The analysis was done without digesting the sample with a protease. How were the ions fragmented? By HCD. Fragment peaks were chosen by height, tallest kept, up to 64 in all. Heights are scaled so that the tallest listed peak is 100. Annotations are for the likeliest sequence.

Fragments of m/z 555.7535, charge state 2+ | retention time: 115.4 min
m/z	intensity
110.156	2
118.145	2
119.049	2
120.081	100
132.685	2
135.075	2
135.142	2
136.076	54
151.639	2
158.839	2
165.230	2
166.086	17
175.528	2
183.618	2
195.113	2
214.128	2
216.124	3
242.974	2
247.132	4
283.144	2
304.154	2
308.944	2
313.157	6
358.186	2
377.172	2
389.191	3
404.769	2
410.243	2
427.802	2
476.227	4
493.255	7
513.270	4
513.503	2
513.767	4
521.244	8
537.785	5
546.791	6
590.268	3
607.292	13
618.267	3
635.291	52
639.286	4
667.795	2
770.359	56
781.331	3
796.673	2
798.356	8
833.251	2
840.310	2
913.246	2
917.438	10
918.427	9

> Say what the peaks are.
166.086	y1
313.157	y2
476.227	y3
590.268	y4
214.128	b2
358.186	b4
521.244	b5
635.291	b6
798.356	b7
618.267	b6-NH3
781.331	b7-NH3
493.255	a5
607.292	a6
770.359	a7
120.081	imm. F
136.076	imm. Y

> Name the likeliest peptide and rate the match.
GRSGYNYFF
Probability: 99%
Also possible: none close

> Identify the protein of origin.
Phosphatidylinositol-3,5-bisphosphate 3-phosphatase MTMR14 (MTMR14, Q8NCE2), residues 155 to 163.

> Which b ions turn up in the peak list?
b2, b4, b5, b6 and b7.

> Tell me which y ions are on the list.
y1, y2, y3 and y4.

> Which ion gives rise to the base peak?
What appears at m/z 120.081 is imm. F, namely the immonium ion of phenylalanine.